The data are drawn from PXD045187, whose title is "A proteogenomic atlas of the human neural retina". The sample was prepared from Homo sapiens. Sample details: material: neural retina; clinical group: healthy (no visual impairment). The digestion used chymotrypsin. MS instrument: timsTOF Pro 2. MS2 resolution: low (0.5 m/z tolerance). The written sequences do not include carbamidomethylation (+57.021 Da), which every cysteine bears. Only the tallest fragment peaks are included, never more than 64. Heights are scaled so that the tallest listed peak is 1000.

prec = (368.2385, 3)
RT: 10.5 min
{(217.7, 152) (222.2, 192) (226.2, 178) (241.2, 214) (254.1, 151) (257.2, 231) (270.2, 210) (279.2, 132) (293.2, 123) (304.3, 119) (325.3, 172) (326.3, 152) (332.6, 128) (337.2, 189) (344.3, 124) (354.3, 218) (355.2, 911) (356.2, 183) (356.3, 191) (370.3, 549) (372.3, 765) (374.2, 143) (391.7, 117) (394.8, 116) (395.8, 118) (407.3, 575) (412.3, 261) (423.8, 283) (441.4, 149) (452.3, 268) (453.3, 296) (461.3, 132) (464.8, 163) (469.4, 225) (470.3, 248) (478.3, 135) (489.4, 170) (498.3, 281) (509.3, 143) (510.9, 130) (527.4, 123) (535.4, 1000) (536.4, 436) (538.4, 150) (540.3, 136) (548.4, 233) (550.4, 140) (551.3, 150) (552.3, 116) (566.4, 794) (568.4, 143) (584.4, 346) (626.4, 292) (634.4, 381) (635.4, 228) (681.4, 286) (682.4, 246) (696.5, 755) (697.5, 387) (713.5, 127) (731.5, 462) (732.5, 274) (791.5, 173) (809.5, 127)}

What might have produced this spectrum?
{"KKDPVKKIF": "very high, 99%"}

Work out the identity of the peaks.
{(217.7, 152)[none] (222.2, 192)[none] (226.2, 178)[none] (241.2, 214)[none] (254.1, 151)[none] (257.2, 231)[b2] (270.2, 210)[none] (279.2, 132)[y2] (293.2, 123)[none] (304.3, 119)[none] (325.3, 172)[none] (326.3, 152)[none] (332.6, 128)[none] (337.2, 189)[none] (344.3, 124)[a3] (354.3, 218)[b3-18] (355.2, 911)[b3-17] (356.2, 183)[b3-17+i] (356.3, 191)[none] (370.3, 549)[none] (372.3, 765)[b3] (374.2, 143)[none] (391.7, 117)[none] (394.8, 116)[none] (395.8, 118)[none] (407.3, 575)[y3] (412.3, 261)[none] (423.8, 283)[y7^2] (441.4, 149)[none] (452.3, 268)[none] (453.3, 296)[none] (461.3, 132)[none] (464.8, 163)[none] (469.4, 225)[b4 or b8^2] (470.3, 248)[none] (478.3, 135)[none] (489.4, 170)[none] (498.3, 281)[none] (509.3, 143)[none] (510.9, 130)[none] (527.4, 123)[none] (535.4, 1000)[y4] (536.4, 436)[y4+i] (538.4, 150)[none] (540.3, 136)[none] (548.4, 233)[none] (550.4, 140)[b5-18] (551.3, 150)[none] (552.3, 116)[none] (566.4, 794)[none] (568.4, 143)[b5] (584.4, 346)[none] (626.4, 292)[none] (634.4, 381)[y5] (635.4, 228)[none] (681.4, 286)[none] (682.4, 246)[none] (696.5, 755)[b6] (697.5, 387)[b6+i] (713.5, 127)[none] (731.5, 462)[y6] (732.5, 274)[y6+i] (791.5, 173)[none] (809.5, 127)[none]}

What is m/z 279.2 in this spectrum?
The ion y2 accounts for m/z 279.2: the last 2 residues (IF), charge 1+.

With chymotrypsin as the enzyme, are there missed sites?
No site was missed.

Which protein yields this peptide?
Heterogeneous nuclear ribonucleoprotein A/B (HNRNPAB, Q99729), residues 148 to 156.

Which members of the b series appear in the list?
b2, b3, b5 and b6.